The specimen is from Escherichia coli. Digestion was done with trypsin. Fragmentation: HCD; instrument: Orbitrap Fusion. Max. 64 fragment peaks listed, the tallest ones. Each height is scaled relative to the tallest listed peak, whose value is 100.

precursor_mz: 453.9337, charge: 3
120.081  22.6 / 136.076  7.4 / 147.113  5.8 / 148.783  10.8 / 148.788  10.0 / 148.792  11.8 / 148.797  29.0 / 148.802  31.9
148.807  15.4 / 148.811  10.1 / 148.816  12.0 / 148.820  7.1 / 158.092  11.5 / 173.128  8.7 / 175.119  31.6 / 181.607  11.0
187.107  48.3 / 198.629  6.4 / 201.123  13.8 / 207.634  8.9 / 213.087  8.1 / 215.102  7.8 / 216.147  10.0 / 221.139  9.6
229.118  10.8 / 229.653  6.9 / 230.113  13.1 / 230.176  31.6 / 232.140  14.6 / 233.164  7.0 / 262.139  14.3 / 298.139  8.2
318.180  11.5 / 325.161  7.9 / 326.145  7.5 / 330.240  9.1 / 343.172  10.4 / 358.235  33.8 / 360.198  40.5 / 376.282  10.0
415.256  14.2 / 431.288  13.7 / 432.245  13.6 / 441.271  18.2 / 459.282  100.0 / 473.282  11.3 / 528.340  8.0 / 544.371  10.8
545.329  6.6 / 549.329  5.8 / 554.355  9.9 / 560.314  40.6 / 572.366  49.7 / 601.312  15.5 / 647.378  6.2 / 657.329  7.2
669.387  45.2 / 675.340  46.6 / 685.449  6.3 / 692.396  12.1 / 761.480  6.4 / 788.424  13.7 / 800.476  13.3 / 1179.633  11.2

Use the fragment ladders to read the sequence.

Taking the precursor at m/z 453.9337 with its charge of 3+, we get a neutral mass of 1358.779 Da.

Here is the y series, read from the C-terminus and starting from water plus a proton (19.018):
y1 175.119: +156.101 = R
y2 232.140: +57.021 = G
y3 360.198: +128.058 = Q
y4 473.282: +113.084 = L/I
y5 560.314: +87.032 = S
y6 675.340: +115.026 = D
y7 788.424: +113.084 = L/I
From the end of the y ladder to the whole peptide (MH+): 571.36 = a gap that may be R + W, after taking off the terminal +229.16 (this step gives no order)

b-ion series, N-terminus onward, starting at 1.007 (a proton):
b ion 685.449: +684.442 = residues left unassigned
b ion 800.476: +115.027 = D

Combined: [571.36 Da]LDSLQGR. These steps give only the mass of each gap. L = Leu or Ile.

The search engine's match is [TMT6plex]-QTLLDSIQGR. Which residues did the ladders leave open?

571.36 Da is [TMT6plex]-QTL, whose residues add up to 571.353.
Calculated mass 1358.772 Da; observed 1358.779 Da.

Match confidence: 0.99
Peak labels: y1-NH3 158.092; int(SI-CO) 173.128; y1 175.119; int(SI) 201.123; int(LD) 229.118; y2 232.140; y3-NH3 343.172; y3 360.198; y4 473.282; y5 560.314; y6-H2O 657.329; y6 675.340; b4 685.449; y7 788.424; b5 800.476